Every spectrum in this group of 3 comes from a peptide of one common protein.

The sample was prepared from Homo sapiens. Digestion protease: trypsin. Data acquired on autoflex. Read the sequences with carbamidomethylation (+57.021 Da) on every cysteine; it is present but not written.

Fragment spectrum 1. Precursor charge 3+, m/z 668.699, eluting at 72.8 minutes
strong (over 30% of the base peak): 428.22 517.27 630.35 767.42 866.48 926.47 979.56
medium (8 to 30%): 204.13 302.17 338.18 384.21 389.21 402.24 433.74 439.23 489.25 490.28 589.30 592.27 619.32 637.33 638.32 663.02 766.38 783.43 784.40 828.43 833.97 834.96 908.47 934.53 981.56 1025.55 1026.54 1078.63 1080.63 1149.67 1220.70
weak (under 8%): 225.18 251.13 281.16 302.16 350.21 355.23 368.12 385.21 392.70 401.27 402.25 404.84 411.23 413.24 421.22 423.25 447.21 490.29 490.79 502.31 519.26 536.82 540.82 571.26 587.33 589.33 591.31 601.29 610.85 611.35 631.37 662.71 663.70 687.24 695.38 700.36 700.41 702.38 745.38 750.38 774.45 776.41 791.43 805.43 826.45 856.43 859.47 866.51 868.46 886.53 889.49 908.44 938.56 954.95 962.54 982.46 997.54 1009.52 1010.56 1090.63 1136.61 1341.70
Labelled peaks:
- 402.25: y3
- 517.27: y4
- 630.35: y5
- 767.42: y6
- 384.21: y6 2+
- 866.48: y7
- 433.74: y7 2+
- 979.56: y8
- 490.29: y8 2+
- 1078.63: y9
- 1149.67: y10
- 1220.70: y11
- 610.85: y11 2+
- 783.43: y14 2+
- 833.97: y15 2+
- 338.18: b3
- 439.23: b4
- 637.33: b6
- 784.40: b7
- 392.70: b7 2+
- 428.22: b8 2+
- 926.47: b9
- 1025.55: b10
- 750.38: y6-NH3
- 962.54: y8-NH3
- 421.22: b4-H2O
- 619.32: b6-H2O
- 766.38: b7-H2O
- 908.47: b9-H2O
- 411.23: a4
- 997.54: a10
- 662.71: p-H2O 3+
- 663.02: p-NH3 3+
- 355.23: AAVL internal
- 413.24: LTPT internal
- 490.79: y8 2+ iso1
Suggested sequence: HSLTPTFAAVLVHIDNLR, probability 0.99

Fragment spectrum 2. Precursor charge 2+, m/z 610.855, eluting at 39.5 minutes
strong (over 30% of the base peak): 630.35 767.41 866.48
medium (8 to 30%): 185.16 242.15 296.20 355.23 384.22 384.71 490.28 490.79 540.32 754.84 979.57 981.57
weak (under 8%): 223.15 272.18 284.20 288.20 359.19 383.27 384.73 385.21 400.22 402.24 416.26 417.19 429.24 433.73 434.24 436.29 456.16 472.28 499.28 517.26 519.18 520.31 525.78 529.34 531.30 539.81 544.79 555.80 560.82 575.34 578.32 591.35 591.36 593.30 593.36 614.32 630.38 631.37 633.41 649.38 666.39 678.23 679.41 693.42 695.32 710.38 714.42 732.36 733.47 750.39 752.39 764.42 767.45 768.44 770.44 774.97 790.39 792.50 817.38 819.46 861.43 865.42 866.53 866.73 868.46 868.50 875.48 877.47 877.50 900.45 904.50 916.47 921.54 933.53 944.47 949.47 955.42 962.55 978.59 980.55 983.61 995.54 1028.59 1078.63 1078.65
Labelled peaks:
- 288.20: y2
- 402.24: y3
- 517.26: y4
- 630.35: y5
- 767.41: y6
- 384.22: y6 2+
- 866.48: y7
- 979.57: y8
- 490.28: y8 2+
- 1078.63: y9
- 539.81: y9 2+
- 575.34: y10 2+
- 242.15: b3
- 355.23: b4
- 591.36: b6
- 819.46: b8
- 933.53: b9
- 385.21: y3-NH3
- 750.39: y6-NH3
- 962.55: y8-NH3
- 531.30: y9-NH3 2+
- 436.29: b5-H2O
- 916.47: b9-NH3
- 1028.59: b10-H2O
- 284.20: AVL internal
- 383.27: AVLV internal
Suggested sequence: AAVLVHIDNLR, probability 0.99

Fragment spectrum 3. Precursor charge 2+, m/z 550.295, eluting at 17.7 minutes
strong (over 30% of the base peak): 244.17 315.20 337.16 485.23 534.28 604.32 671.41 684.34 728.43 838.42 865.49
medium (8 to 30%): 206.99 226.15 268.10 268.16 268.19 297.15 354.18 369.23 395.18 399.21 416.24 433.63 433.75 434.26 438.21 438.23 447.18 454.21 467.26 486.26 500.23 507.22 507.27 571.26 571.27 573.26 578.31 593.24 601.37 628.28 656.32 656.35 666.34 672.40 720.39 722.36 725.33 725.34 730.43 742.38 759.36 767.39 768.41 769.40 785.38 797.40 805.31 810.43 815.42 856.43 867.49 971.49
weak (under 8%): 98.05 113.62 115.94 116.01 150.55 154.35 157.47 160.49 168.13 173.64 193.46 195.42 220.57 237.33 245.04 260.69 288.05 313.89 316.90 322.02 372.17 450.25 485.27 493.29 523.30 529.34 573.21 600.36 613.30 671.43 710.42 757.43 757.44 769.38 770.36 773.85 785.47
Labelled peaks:
- 244.17: y2
- 315.20: y3
- 416.24: y4
- 529.34: y5
- 671.41: y7
- 728.43: y8
- 865.49: y9
- 372.17: b3
- 500.23: b5
- 571.27: b6
- 684.34: b7
- 785.38: b8
- 856.43: b9
- 226.15: y2-H2O
- 710.42: y8-H2O
- 666.34: b7-H2O
- 767.39: b8-H2O
- 838.42: b9-H2O
Suggested sequence: SFHGAALTAPK, probability 0.99

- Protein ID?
  GDH/6PGL endoplasmic bifunctional protein (H6PD, O95479).

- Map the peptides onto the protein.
  SFHGAALTAPK (61-71), HSLTPTFAAVLVHIDNLR (331-348), AAVLVHIDNLR (338-348).

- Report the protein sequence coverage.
  The peptides cover 29 of the 791 residues, i.e. 4%.